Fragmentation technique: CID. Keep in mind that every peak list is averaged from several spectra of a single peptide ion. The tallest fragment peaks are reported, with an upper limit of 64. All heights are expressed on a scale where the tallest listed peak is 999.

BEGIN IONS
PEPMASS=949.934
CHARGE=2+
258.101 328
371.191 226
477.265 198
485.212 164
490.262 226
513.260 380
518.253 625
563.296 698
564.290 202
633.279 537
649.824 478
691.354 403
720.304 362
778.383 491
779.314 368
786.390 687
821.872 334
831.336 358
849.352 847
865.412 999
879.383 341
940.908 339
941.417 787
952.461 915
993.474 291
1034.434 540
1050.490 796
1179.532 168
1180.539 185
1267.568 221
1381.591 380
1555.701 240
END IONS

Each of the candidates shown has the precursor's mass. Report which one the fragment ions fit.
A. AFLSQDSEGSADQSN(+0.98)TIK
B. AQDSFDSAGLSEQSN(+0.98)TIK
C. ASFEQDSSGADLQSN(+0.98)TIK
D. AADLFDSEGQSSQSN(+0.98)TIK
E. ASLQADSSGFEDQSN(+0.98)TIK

The answer is D.

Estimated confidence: good
Peak assignments: [(563.30, "y5"), (691.35, "y6"), (778.38, "y7"), (865.41, "y8"), (993.47, "y9"), (1050.49, "y10"), (1179.53, "y11"), (1381.59, "y13"), (258.10, "b3"), (371.19, "b4"), (518.25, "b5"), (633.28, "b6"), (720.30, "b7"), (849.35, "b8"), (1034.43, "b10"), (831.34, "b8-18"), (490.26, "a5"), (940.91, "prec-18(2+)"), (941.42, "prec-17(2+)"), (564.29, "y5 iso1"), (1180.54, "y11 iso1")]